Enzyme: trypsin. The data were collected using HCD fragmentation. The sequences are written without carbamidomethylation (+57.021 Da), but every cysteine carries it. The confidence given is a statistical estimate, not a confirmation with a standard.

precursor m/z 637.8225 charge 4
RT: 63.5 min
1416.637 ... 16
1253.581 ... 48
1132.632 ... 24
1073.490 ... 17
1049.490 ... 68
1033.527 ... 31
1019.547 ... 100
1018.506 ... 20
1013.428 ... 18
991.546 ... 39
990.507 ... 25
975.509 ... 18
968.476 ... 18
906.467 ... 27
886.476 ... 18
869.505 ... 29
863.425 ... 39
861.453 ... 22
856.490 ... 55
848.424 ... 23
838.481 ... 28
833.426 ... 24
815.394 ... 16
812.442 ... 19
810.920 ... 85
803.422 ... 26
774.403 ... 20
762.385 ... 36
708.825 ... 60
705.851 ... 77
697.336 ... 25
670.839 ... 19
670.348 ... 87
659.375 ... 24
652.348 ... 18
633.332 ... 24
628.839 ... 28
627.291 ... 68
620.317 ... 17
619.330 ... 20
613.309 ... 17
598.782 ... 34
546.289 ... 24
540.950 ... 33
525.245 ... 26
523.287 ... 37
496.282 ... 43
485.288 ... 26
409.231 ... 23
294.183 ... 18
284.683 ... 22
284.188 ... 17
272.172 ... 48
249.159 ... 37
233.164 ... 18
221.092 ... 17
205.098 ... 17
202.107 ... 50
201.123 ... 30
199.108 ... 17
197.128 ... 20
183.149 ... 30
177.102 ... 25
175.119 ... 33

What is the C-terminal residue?
It is lysine (K).

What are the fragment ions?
{"1019.547": "b9", "627.291": "y11++", "1049.490": "y9", "708.825": "y12++", "856.490": "b8", "1253.581": "y11", "496.282": "y4", "863.425": "y7", "762.385": "y6", "598.782": "y10++", "201.123": "b2", "838.481": "b8-H2O", "525.245": "y9++", "1132.632": "b10", "633.332": "y5", "1018.506": "b18-NH3++", "294.183": "y2", "1416.637": "y12"}

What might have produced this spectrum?
ISTRLPSTYIYGFGETEHTTFK
Probability: 0.99

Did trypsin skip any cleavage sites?
The chain stayed uncut after R4, which makes 1.